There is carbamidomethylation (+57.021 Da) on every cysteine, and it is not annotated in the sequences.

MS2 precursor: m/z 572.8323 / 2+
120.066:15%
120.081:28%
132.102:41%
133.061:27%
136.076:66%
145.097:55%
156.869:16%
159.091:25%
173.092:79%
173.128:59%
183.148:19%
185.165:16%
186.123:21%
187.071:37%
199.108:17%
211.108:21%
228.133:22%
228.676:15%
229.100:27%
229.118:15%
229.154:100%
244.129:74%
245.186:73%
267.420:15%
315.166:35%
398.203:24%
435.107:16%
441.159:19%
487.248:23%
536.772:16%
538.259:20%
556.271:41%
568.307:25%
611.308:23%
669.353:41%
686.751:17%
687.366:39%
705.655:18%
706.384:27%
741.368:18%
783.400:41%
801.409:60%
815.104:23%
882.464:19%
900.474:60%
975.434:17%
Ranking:
  TAAATGTLNVLL [near certain]
Modifications: none
Theoretical neutral mass: 1143.6499 Da
Intensity explained: 47%
Backbone bonds with an ion: 7 of 11
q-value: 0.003
Observed mass: 1143.650 Da
Order not fixed by the main ion series: T1-A2, T5-L8
Peaks accounted for:
- y1, 132.102
- a2, 145.097
- b2, 173.092
- internal LN, 228.133
- b3, 244.129
- y2, 245.186
- b4, 315.166
- b5-H2O, 398.203
- b7-H2O, 556.271
- b8-H2O, 669.353
- b8, 687.366
- b9-H2O, 783.400
- b9, 801.409
- b10-H2O, 882.464
- b10, 900.474

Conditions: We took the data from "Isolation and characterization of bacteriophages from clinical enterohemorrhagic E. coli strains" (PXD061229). Experimental condition: organism: Escherichia phage; strain: phi345; material: CsCl-purified phage particles; shiga toxin gene: stx2a present. Peptides were generated by digestion with trypsin. Note that the data were acquired on Orbitrap Fusion Lumos with HCD fragmentation.